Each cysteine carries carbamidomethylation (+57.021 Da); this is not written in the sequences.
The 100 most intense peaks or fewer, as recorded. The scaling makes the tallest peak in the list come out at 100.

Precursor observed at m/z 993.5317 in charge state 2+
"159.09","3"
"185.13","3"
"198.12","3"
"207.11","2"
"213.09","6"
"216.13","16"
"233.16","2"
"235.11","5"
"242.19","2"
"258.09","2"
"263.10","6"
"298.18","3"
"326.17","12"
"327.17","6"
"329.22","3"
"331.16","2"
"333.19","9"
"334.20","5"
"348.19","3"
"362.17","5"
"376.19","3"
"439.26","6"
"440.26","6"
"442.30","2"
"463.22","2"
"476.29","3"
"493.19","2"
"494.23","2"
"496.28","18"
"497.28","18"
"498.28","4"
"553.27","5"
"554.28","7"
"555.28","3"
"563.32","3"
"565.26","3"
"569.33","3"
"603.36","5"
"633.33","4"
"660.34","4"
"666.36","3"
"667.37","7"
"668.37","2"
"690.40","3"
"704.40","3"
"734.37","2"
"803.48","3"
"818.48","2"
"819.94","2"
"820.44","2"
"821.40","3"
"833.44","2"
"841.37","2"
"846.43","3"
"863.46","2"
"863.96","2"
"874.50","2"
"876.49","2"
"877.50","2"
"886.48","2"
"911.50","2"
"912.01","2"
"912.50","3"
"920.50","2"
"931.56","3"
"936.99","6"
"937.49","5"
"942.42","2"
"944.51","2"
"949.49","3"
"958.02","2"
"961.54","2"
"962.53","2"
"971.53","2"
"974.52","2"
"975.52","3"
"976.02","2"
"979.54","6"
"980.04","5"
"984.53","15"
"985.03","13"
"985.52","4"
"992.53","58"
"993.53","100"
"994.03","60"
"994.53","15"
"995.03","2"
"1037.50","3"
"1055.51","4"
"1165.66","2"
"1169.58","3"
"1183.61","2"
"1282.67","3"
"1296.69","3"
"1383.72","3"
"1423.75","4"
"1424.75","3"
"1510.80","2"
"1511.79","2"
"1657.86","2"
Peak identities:
* 216.13 = y2 +S(-h2o)K
* 329.22 = y3 +L
* 476.29 = y4 +F
* 818.48 = y7 +KVD
* 931.56 = y8 +L
* 1423.75 = y12
* 819.94 = y14 2+ +SK
* 936.99 = y16 2+ +AY
* 185.13 = b2 +IA
* 348.19 = b3 +Y
* 563.32 = b5 +SK
* 1055.51 = b9
* 1296.69 = b11 +LK
* 1510.80 = b13 +VD
* 1657.86 = b14 +F
* 198.12 = y2-H2O
* 660.34 = b6-H2O
* 1037.50 = b9-H2O
* 984.53 = parent-H2O 2+
* 993.53 = parent 2+
* 331.16 = int(SKD)
* 362.17 = int(VDF)
* 376.19 = int(DFL)
* 442.30 = int(TLKV)
* 493.19 = int(DFET)
* 494.23 = int(YSKD)
* 820.44 = y14 2+ M+1
* 937.49 = y16 2+ M+1
* 985.03 = parent-H2O 2+ M+1
* 994.03 = parent 2+ M+1
* 994.53 = parent 2+ M+2
* 995.03 = parent 2+ M+3
* 1424.75 = y12 M+1
* 1511.79 = b13 M+1
Putative peptide: IAYSKDFETLKVDFLS(-h2o)K (0.90)
PTMs: dehydration on S16
Elemental formula: C94H144N20O27
Theoretical neutral mass: 1985.0510 Da
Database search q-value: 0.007
Protein match: Glutathione S-transferase class-mu 26 kDa isozyme (P08515)
Taxon: Schistosoma japonicum
Measured neutral mass: 1985.049 Da
Order not fixed by the main ion series: S4-K5, D6-T9, V12-D13, S16-K17

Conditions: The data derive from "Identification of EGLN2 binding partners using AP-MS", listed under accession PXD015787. Taxon: Homo sapiens. Experimental condition: material: cell lysate GST pull-down; extract: GST affinity purification, tryptic peptides. Proteins were subjected to digestion with trypsin. MS2 spectra: HCD, acquired on Q Exactive.